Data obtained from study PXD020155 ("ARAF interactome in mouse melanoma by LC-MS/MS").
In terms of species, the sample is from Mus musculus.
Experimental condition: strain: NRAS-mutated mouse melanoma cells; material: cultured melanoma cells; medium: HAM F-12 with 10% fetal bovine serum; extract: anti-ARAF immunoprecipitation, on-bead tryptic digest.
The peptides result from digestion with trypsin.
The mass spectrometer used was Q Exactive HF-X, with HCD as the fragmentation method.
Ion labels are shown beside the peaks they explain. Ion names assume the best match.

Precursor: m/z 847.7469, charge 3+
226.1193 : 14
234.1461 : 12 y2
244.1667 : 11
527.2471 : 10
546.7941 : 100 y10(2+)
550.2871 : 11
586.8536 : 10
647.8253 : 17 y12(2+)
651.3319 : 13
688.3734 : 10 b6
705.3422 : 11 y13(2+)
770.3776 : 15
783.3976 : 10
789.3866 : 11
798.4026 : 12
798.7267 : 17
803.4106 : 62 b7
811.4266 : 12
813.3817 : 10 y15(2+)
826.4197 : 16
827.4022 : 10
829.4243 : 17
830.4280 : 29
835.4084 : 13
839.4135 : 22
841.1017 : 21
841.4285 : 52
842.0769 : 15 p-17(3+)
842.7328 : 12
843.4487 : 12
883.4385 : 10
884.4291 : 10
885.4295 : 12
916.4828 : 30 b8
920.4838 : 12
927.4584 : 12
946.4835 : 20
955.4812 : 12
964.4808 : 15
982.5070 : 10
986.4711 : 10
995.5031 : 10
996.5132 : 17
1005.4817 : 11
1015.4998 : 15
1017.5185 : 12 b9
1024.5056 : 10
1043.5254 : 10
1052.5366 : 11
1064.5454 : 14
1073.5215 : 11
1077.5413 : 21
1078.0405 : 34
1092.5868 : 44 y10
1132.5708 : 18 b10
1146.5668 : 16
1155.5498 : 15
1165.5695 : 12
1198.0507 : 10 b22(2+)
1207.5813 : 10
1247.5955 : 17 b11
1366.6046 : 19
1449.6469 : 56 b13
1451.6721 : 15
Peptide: RLAEAFDITDDSDPFNVRSSASK (0.90)
Modified residues: none
Calculated mass: 2540.2143 Da
Share of listed intensity explained: 37%
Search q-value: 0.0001
Stretches of unproven order: R1-F6, S12-D13, P14-A21